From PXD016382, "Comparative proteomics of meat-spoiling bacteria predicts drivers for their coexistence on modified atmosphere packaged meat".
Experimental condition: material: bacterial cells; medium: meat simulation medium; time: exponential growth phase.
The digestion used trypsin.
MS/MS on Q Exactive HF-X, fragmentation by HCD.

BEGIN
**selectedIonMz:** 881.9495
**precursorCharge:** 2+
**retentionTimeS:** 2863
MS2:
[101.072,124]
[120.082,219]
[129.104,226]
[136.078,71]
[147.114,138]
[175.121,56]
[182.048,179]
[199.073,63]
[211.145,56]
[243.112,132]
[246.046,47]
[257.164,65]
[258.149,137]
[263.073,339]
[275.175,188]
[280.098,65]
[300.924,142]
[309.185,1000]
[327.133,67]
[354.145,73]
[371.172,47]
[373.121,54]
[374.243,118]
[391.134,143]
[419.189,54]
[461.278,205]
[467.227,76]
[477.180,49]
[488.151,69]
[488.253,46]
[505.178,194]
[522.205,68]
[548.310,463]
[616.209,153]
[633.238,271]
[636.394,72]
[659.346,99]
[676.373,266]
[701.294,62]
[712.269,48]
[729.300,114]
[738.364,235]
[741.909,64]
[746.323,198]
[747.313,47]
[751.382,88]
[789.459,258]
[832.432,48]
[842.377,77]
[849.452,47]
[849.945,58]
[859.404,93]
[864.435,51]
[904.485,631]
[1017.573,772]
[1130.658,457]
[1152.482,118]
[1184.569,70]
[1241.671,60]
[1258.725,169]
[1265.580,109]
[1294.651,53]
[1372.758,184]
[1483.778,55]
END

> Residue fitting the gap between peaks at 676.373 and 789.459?
The residue mass of leucine or isoleucine (L/I) is 113.084, which matches the gap of 113.086.

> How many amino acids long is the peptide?
A total of 15 residues.

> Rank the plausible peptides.
DM(ox)QNQLLDLQSSVQK
Reliability: 99%

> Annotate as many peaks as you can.
1017.573 y9, 904.485 y8, 548.310 y5, 1130.658 y10, 263.073 b2, 633.238 b5, 676.373 y6, 789.459 y7, 129.104 y1-H2O, 461.278 y4, 746.323 b6, 505.178 b4, 275.175 y2, 1372.758 y12, 1258.725 y11, 616.209 b5-NH3, 391.134 b3, 147.114 y1, 258.149 y2-NH3, 243.112 internal-QN, 101.072 immonium Q, 374.243 y3, 729.300 b6-NH3, 659.346 y6-NH3, 859.404 b7, 842.377 b7-NH3, 488.151 b4-NH3, 327.133 b3-CH4SO, 257.164 y2-H2O, 741.909 y13-H2O++, 199.073 b2-CH4SO, 849.945 parent-CH4SO++, 373.121 b3-H2O, 477.180 a4, 371.172 internal-QNQ

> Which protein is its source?
Quaternary amine transport ATP-binding protein (RAK27_16970, A0AAW9KDZ1, Carnobacterium maltaromaticum), residues 201 to 215.

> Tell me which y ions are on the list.
y1, y2, y3, y4, y5, y6, y7, y8, y9, y10, y11 and y12.